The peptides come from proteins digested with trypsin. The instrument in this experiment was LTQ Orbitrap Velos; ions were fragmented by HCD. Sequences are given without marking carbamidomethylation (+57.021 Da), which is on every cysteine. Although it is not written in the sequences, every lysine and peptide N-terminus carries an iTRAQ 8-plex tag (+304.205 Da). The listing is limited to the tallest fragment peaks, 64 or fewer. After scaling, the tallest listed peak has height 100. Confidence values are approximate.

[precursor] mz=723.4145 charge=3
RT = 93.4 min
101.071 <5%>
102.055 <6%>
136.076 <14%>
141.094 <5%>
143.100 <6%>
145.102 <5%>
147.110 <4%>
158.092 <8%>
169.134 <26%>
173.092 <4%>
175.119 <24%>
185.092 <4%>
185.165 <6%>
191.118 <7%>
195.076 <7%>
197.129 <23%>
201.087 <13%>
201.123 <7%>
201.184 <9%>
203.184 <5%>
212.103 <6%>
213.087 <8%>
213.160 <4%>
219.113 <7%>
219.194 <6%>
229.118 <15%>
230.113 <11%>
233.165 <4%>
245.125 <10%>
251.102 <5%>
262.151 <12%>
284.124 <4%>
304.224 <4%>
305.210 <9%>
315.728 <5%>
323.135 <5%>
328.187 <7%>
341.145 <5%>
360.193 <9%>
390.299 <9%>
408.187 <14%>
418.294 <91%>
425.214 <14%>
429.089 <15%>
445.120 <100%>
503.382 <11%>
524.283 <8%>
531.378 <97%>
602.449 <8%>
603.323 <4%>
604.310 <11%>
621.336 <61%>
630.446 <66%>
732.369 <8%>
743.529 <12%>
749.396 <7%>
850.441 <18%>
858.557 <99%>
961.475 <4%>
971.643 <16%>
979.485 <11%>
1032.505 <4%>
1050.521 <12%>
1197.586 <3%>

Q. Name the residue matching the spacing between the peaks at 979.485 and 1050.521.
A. Observed difference: 71.036. Matching residue: alanine (A). Residue mass: 71.037.

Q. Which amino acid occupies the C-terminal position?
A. R = arginine.

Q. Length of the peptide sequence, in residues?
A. A total of 16 residues.

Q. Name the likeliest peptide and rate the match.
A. LLVLDLFAETQPVYSR (0.99)

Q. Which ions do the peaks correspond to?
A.
175.119  y1
262.151  y2
425.214  y3
524.283  y4
621.336  y5
749.396  y6
850.441  y7
979.485  y8
1050.521  y9
1197.586  y10
418.294  b1
531.378  b2
630.446  b3
743.529  b4
858.557  b5
971.643  b6
158.092  y1-NH3
245.125  y2-NH3
408.187  y3-NH3
603.323  y5-H2O
604.310  y5-NH3
732.369  y6-NH3
961.475  y8-H2O
1032.505  y9-H2O
390.299  a1
503.382  a2
602.449  a3
169.134  int PV-CO
173.092  int AE-CO
185.165  int LV-CO
191.118  int FA-CO
197.129  int PV
201.087  int AE
201.123  int LD-CO
212.103  int TQ-H2O
213.160  int LV
219.113  int FA
229.118  int LD
230.113  int TQ
251.102  int YS
328.187  int VLD
360.193  int PVY
101.071  Imm-Q
102.055  Imm-E
136.076  Imm-Y
305.210  intact tag

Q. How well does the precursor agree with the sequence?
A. theoretical_mz=723.4138; error=+1.0 ppm.

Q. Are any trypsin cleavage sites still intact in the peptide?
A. Zero.

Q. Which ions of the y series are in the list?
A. y1, y2, y3, y4, y5, y6, y7, y8, y9 and y10.

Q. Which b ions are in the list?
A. b1, b2, b3, b4, b5 and b6.